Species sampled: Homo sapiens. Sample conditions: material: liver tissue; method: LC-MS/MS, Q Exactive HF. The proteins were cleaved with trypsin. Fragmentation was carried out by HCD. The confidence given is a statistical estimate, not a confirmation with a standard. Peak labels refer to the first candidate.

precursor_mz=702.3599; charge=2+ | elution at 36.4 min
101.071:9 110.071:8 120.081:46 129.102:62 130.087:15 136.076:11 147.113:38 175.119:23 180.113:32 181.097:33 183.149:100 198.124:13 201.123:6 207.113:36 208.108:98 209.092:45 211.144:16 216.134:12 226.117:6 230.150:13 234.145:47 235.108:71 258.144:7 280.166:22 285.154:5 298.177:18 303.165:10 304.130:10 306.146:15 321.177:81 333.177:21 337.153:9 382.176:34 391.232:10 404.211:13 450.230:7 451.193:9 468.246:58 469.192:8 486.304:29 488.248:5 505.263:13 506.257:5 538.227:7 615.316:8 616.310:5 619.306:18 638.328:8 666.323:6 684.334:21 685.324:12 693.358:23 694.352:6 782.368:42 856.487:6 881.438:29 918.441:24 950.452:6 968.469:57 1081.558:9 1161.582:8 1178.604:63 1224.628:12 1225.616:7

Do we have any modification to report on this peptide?
No modifications to list.

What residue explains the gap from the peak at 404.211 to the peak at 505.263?
With a residue mass of 101.048, threonine (T) matches the gap of 101.052.

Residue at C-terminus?
Lysine, i.e. K.

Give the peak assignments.
101.071  a1
129.102  y1-H2O
130.087  y1-NH3
136.076  immonium Y
147.113  y1
198.124  a2
208.108  b2-H2O
209.092  b2-NH3
226.117  b2
258.144  y2-H2O
280.166  int. PIS-H2O
298.177  int. PIS
306.146  b3-NH3
333.177  y3
404.211  y4
505.263  y5
506.257  b5-NH3
619.306  y6
638.328  y12++
693.358  parent-H2O++
782.368  y7
881.438  y8
950.452  y9-H2O
968.469  y9
1081.558  y10
1161.582  y11-NH3
1178.604  y11

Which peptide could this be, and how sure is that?
QPPISVYNTAGEK - 0.99

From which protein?
Bile salt export pump (ABCB11, O95342), residues 1058 to 1070.